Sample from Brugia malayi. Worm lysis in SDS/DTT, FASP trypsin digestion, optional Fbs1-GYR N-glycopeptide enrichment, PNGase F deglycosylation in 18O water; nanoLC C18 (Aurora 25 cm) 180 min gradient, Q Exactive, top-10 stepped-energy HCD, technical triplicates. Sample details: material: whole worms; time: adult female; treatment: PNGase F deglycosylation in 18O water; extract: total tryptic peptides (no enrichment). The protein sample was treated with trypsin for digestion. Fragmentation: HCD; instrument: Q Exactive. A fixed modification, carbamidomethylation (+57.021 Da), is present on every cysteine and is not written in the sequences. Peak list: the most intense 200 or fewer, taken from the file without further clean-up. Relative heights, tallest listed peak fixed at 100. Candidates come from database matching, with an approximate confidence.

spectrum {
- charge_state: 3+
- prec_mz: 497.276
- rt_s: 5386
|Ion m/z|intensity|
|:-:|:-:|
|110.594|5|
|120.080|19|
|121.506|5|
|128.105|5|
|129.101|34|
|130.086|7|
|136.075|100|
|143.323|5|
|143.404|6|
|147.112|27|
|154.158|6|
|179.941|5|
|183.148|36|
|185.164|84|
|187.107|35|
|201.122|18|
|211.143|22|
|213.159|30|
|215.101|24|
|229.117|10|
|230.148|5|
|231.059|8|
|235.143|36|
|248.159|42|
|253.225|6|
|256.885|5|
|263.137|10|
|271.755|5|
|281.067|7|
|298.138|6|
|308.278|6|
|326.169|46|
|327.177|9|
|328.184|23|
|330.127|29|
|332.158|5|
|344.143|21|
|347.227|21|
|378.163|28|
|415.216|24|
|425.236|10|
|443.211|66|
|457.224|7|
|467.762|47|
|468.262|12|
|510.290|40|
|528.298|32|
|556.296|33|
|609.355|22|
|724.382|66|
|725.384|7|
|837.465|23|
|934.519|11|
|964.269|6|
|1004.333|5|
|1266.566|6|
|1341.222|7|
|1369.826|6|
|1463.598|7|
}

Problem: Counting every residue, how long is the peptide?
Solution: Its length is 13 residues.

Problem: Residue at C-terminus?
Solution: K = lysine.

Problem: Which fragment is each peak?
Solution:
129.101,y(1)-H2O
130.086,y(1)-NH3
136.075,imm. Y
147.112,y(1)
183.148,int(IP-CO)
185.164,a(2)
187.107,int(VD-CO)
201.122,int(VT)
211.143,int(IP)
213.159,b(2)
215.101,int(VD)
229.117,int(DI)
230.148,y(2)-H2O
231.059,int(DD)
235.143,int(VY-CO)
248.159,y(2)
263.137,int(VY)
326.169,int(DIP)
328.184,b(3)
330.127,int(VDD)
344.143,int(DDI)
347.227,y(3)
378.163,int(DVY)
415.216,a(4)
425.236,int(PLDV)
443.211,b(4)
467.762,y(8)++
468.262,y(8)++ M+1
510.290,y(4)
528.298,a(5)
556.296,b(5)
609.355,y(5)
724.382,y(6)
725.384,y(6) M+1
837.465,y(7)
934.519,y(8)

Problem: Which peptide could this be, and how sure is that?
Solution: IVDDIPLDVYVTK
Confidence: near certain

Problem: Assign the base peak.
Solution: m/z 136.075 is labelled imm. Y, which refers to the immonium ion of tyrosine.

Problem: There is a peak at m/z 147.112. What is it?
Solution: What appears at m/z 147.112 is y(1), namely the last residue (K), charge 1+.

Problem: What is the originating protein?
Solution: Bm7191 (Bm7191, A0A0I9NBN2), residues 375 to 387.

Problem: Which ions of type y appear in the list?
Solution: y1, y2, y3, y4, y5, y6, y7 and y8.